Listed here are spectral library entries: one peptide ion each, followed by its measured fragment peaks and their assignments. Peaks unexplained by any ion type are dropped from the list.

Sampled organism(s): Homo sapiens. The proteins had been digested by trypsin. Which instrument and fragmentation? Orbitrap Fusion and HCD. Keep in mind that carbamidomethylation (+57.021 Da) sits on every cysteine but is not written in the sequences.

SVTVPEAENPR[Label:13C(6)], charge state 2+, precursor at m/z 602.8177
(159.113 11) a2
(187.107 9) b2
(212.102 2) internal NP
(270.145 30) b3-H2O
(288.156 13) b3
(369.216 10) b4-H2O
(409.709 15) y7++
(592.312 9) y5
(721.358 6) y6
(818.410 100) y7
(917.481 3) y8
(1018.526 8) y9
Probability correct: 99%

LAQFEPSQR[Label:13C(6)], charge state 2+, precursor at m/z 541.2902
(120.080 4) imm. F
(157.133 15) a2
(181.138 6) y1
(185.128 21) b2
(200.103 10) internal AQ
(238.141 4) y4-H2O++
(247.144 9) y4++
(248.139 4) internal QF-CO
(259.106 4) internal FE-H2O
(276.135 4) internal QF
(277.118 4) internal FE
(285.193 1) a3
(313.186 12) b3
(396.228 5) y3
(405.176 3) internal QFE
(440.224 32) y7-H2O++
(460.259 2) b4
(475.269 3) y4-H2O
(476.260 9) y4-NH3
(493.282 100) y4
(532.277 2) prec-H2O++
(604.315 8) y5-H2O
(622.325 35) y5
(751.388 3) y6-H2O
(769.393 79) y6
(879.434 3) y7-H2O
(880.430 20) y7-NH3
(897.451 29) y7
(968.492 17) y8
Probability correct: 99%

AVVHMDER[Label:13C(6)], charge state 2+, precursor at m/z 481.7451
(143.118 46) a2
(171.113 22) b2
(181.139 27) y1
(310.182 100) y2
(347.158 81) y5++
(384.136 18) internal HMD
(396.692 21) y6++
(425.209 18) y3
(556.248 61) y4
(653.301 6) b6
(693.308 85) y5
(792.377 55) y6
Probability correct: 99%

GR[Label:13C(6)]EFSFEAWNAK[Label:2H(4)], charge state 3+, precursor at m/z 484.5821
(120.081 100) imm. F
(133.127 14) y1-H2O
(151.137 7) y1
(159.091 19) imm. W
(222.175 11) y2
(319.192 11) y3-NH3
(336.216 23) y3
(349.195 10) b3
(372.167 9) internal AWN
(468.267 11) a4
(496.262 17) b4
(501.211 7) internal EAWN
(522.297 29) y4
(555.297 25) a5
(565.284 38) b5-H2O
(583.294 58) b5
(593.332 55) y5
(702.370 30) a6
(704.370 17) y6-H2O
(722.375 29) y6
(730.362 34) b6
(859.395 16) b7
Probability correct: 99%

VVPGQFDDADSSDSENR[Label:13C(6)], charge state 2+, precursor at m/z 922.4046
(155.081 4) internal PG
(171.148 8) a2
(283.140 27) internal PGQ
(295.181 11) y2
(430.208 6) internal PGQF
(511.255 13) y4
(545.236 12) internal PGQFD
(713.312 8) y6
(737.296 8) y13-H2O++
(800.350 23) y7
(814.328 5) y15-H2O++
(814.826 10) y15-NH3++
(823.338 100) y15++
(915.375 18) y8
(986.416 30) y9
(1101.433 21) y10
(1216.456 31) y11
(1363.537 23) y12
(1548.616 11) y14
(1645.675 8) y15
Probability correct: 99%